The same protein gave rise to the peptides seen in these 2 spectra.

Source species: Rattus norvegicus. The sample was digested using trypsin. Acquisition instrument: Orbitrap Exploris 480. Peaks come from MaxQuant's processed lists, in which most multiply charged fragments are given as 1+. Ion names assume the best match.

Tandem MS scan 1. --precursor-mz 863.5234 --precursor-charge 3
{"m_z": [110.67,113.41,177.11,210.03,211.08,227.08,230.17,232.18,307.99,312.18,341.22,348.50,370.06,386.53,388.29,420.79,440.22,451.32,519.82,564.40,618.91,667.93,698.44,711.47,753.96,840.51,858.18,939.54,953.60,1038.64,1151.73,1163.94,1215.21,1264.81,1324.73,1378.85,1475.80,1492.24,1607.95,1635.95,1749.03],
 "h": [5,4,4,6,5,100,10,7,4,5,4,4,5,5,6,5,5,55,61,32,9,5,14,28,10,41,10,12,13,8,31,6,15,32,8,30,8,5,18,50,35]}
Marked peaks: y(1) +K[TMTpro] (451.32), y(2) +L (564.40), y(3) +F (711.47), y(4) +E (840.51), y(5) +I (953.60), y(8) +NQE (1324.73), b(4) (1038.64), b(4)²⁺ (519.82), b(5) +L (1151.73), b(6) +L (1264.81), b(7) +N (1378.85), b(8)²⁺ +Q (753.96), b(9) +E (1635.95), b(10) +I (1749.03), b(11)²⁺ +E (939.54), a(9) (1607.95)
Proposed peptide: [TMTpro]-SK[TMTpro]VDLLNQEIEFLK[TMTpro] (0.99)

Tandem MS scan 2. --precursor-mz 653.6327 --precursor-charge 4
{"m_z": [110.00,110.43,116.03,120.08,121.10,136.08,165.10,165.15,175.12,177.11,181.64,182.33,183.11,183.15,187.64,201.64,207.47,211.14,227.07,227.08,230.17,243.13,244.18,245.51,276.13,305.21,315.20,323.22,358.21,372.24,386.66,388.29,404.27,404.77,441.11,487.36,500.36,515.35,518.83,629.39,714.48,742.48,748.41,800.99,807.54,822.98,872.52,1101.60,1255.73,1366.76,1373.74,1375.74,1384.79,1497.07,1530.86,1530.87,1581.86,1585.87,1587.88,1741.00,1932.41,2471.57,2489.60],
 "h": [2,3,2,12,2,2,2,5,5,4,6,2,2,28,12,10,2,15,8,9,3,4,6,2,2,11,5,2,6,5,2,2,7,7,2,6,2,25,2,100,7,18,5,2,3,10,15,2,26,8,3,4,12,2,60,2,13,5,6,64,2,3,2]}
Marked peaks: y(1) +R (175.12), y(4) +SLK[TMTpro] (807.54), y(4)²⁺ (404.27), y(8) (1255.73), y(10) +FQ (1530.86), y(12) +PI (1741.00), b(2) +[TMTpro]-PI (515.35), b(3) +N (629.39), b(4) +L (742.48), y(9)-NH3 (1366.76), a(2) (487.36), a(4) (714.48), int(PI-CO) (183.15), int(PI) (211.14), int(LE) (243.13), int(FQ) (276.13), int(PIF) (358.21), Imm-F (120.08), Imm-Y (136.08), cleaved tag (305.21), y(4)²⁺ iso1 (404.77)
Proposed peptide: [TMTpro]-PINLEPIFQGYIDSLK[TMTpro]R (0.99)

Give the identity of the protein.
Keratin, type II cytoskeletal 2 epidermal (KRT2, P35908, Homo sapiens).

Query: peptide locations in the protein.
PINLEPIFQGYIDSLKR (222-238), SKVDLLNQEIEFLK (301-314).

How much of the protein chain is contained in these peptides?
5% of the sequence (31 out of 639 residues).